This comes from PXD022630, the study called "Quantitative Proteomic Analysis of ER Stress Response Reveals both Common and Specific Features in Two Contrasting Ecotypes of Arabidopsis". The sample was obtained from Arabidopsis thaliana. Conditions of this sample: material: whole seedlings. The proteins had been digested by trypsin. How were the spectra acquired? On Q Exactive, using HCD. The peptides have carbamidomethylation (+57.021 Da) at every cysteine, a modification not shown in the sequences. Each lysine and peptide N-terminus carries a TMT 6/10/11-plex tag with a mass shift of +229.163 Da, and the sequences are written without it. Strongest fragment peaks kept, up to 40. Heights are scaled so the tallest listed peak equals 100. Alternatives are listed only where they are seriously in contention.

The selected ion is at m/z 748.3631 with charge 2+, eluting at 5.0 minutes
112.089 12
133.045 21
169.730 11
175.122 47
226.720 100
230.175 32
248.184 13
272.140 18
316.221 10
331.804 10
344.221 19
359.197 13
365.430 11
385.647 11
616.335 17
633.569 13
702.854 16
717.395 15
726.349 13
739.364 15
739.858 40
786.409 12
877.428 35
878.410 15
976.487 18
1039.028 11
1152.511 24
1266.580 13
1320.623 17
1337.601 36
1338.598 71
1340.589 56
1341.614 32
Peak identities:
immonium R-NH3	112.09
immonium C(cam)	133.05
y1	175.12
whole tag	230.18
y2-NH3	272.14
a1	316.22
b1	344.22
b4	616.34
b5	717.40
precursor-H2O++	739.36
precursor-NH3++	739.86
b6	877.43
b7	976.49
y10	1152.51
Match: NSGQTCVCANR [very high]
Modifications: only the fixed ones | Calculated mass: 1494.6870 Da | Error: +16.4 ppm | Matched intensity: 41% | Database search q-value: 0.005 | Precursor neutral mass: 1494.712 Da | Order taken from the database: S2-Q4, C8-N10